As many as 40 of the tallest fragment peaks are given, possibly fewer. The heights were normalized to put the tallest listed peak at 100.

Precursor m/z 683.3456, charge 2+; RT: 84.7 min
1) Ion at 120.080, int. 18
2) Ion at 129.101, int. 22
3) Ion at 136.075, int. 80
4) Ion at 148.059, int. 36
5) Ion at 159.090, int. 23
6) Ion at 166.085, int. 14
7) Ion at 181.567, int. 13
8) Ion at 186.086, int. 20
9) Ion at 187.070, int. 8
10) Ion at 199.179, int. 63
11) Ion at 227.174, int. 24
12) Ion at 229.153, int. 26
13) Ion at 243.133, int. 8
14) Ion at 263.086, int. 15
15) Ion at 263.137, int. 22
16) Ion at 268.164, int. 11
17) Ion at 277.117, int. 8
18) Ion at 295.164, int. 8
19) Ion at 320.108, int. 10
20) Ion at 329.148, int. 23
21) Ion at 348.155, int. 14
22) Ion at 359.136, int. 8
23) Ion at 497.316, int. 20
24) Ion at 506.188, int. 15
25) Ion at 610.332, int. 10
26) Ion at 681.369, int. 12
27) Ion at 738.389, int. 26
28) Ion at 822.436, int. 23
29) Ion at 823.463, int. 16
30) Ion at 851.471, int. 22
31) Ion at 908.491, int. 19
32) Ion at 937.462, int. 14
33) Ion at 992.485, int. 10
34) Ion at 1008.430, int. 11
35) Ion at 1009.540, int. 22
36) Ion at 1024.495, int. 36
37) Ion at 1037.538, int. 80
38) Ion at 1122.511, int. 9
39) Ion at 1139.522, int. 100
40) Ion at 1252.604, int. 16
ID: LLDSDYERIEL
Probability correct: 0.99
Calculated monoisotopic mass: 1364.6824 Da; Cleavages seen: 5 of 10; Protein match: Myotubularin-related protein 5 (SBF1, O95248); Position in protein: 1525-1535; Protein's organism: Homo sapiens; Residues the ladder does not order: Y6-L11
Fragment ions:
* 136.075 = immonium Y
* 199.179 = a2+
* 227.174 = b2+
* 243.133 = y2-H2O+
* 822.436 = y6+
* 937.462 = y7+
* 1024.495 = y8+
* 1139.522 = y9+
* 1252.604 = y10+

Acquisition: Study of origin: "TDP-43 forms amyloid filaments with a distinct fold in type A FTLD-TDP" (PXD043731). The sample derives from Homo sapiens. The study determines cryo-EM structures of assembled TDP-43 filaments from prefrontal cortex of individuals with type A FTLD-TDP. Mass spectrometry of the sarkosyl-insoluble, pronase-treated filament fraction was used to identify post-translational modifications of assembled TDP-43. The two runs are STAGE-tip fractions of chymotryptic digests; there is no control group. Proteins were cut into peptides with chymotrypsin. Spectra were recorded on Orbitrap Eclipse using HCD fragmentation.